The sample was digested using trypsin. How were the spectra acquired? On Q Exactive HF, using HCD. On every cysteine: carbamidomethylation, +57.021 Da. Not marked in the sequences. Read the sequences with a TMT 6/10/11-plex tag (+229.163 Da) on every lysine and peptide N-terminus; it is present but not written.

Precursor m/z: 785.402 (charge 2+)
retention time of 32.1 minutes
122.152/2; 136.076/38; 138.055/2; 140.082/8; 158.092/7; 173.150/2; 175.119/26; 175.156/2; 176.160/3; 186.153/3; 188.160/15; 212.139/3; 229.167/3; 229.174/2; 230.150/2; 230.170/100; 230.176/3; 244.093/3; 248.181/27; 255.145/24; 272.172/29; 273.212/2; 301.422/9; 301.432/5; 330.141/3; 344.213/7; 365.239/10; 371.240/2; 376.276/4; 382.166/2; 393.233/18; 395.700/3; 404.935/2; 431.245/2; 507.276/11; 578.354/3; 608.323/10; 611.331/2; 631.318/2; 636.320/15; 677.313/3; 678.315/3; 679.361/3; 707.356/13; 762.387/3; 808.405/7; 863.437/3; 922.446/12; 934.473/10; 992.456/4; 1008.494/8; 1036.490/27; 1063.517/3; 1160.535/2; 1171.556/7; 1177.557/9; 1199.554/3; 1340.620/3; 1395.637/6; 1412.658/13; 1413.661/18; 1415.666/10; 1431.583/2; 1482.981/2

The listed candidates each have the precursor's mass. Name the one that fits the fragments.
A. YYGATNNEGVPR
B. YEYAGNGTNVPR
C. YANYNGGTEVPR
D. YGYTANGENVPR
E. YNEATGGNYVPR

E (YNEATGGNYVPR).

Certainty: 0.99
Peak labels:
136.08 imm Y
158.09 y1-NH3
175.12 y1
230.17 tag ion
244.09 internal NE
255.15 y2-NH3
272.17 y2
330.14 internal TGGN
365.24 a1
371.24 y3
393.23 b1
507.28 b2
608.32 a3
631.32 y5-NH3
636.32 b3
679.36 a4
707.36 b4
762.39 y7
808.41 b5
863.44 y8
922.45 b7
934.47 y9
1008.49 a8
1036.49 b8
1063.52 y10
1160.54 y11-NH3
1171.56 a9
1177.56 y11
1199.55 b9